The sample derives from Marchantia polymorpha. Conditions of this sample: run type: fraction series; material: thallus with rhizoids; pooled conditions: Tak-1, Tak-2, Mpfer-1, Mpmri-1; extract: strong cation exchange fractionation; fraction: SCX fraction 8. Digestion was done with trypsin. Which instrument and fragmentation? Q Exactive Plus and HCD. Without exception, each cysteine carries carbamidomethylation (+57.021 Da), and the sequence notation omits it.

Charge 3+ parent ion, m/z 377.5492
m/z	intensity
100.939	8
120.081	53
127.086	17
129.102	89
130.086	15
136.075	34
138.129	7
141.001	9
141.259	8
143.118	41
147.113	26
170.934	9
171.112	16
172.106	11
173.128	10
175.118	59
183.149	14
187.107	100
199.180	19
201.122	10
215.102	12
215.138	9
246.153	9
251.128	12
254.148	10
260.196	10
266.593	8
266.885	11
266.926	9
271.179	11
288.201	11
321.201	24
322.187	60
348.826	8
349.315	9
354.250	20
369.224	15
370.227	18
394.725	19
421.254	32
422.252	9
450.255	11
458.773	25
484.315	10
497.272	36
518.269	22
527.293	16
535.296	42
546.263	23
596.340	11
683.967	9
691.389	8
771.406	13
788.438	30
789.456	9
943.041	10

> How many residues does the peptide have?
10 residues in total.

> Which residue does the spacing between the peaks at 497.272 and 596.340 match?
The gap equals 99.068 and corresponds to valine (V), which has a residue mass of 99.068.

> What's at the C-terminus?
That is arginine (R).

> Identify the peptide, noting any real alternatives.
DVKPGVNVFR
Certainty: 0.99
Other contenders: none in contention

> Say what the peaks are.
ion	m/z
Imm-F	120.08
y(1)	175.12
a(2)	187.11
b(2)	215.10
int(PGV)	254.15
y(2)	322.19
y(7)++	394.73
y(3)	421.25
y(8)-NH3++	450.26
y(8)++	458.77
b(5)	497.27
y(4)-NH3	518.27
y(4)	535.30
b(6)	596.34
y(6)	691.39
y(7)-NH3	771.41
y(7)	788.44